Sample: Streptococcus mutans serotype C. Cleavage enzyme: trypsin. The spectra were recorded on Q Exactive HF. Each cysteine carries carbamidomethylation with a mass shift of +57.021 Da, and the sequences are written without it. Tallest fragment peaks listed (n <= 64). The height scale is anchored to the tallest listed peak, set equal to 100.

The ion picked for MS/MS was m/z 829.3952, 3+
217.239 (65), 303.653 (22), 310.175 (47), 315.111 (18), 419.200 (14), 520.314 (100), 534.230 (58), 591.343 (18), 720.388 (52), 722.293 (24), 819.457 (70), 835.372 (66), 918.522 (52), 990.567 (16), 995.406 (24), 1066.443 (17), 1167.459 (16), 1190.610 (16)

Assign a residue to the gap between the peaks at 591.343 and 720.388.
Gap: 129.045 | Match: glutamate (E) | Residue mass: 129.043

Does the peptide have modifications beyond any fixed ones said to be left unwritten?
Yes - deamidation on N4.

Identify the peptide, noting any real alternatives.
RFDN[Deamidated]GMICATENSAVVEAPIYK
Assignment confidence: 98%

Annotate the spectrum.
mz,ion
310.175,y2
520.314,y4
591.343,y5
720.388,y6
819.457,y7
918.522,y8
419.200,b3
534.230,b4
722.293,b6
835.372,b7
995.406,b8
1066.443,b9